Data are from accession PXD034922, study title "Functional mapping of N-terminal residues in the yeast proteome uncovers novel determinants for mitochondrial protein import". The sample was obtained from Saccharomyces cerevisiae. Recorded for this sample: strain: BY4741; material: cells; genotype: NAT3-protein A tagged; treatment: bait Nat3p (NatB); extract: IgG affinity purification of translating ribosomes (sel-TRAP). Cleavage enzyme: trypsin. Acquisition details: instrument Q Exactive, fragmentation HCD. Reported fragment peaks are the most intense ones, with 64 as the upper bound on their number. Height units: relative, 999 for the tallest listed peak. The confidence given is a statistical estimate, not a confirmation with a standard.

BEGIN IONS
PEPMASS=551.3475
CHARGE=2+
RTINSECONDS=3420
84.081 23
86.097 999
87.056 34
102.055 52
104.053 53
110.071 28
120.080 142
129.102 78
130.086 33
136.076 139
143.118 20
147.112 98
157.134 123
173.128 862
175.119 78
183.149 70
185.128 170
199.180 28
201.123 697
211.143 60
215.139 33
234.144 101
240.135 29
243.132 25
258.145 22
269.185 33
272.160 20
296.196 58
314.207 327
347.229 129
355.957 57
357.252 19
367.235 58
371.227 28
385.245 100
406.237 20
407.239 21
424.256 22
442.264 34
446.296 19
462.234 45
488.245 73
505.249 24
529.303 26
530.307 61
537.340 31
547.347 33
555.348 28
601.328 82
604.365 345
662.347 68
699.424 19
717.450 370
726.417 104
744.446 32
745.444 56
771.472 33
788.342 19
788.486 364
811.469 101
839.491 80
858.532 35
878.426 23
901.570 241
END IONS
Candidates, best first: {"SLLALGTVISK": 0.99}
Molecular formula: C50H92N12O15; Intensity explained: 75%; Cleavages seen: 9 of 10; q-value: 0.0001; Source protein: Kinesin-like protein KIP2 (KIP2, P28743); Protein positions: 394-404; Observed mass: 1100.680 Da; Residues whose order the peaks leave open: S1-L2
What each peak is: 147.11 is y1 | 234.14 is y2 | 347.23 is y3 | 446.30 is y4 | 547.35 is y5 | 604.37 is y6 | 717.45 is y7 | 788.49 is y8 | 901.57 is y9 | 201.12 is b2 | 314.21 is b3 | 385.25 is b4 | 555.35 is b6 | 129.10 is y1-H2O | 130.09 is y1-NH3 | 296.20 is b3-H2O | 367.24 is b4-H2O | 537.34 is b6-H2O | 173.13 is a2 | 357.25 is a4 | 157.13 is internal-LA-CO | 185.13 is internal-LA | 240.14 is internal-GTV-H2O | 258.15 is internal-GTV | 272.16 is internal-LGT | 371.23 is internal-LGTV | 84.08 is Imm-K-NH3 | 86.10 is Imm-L/I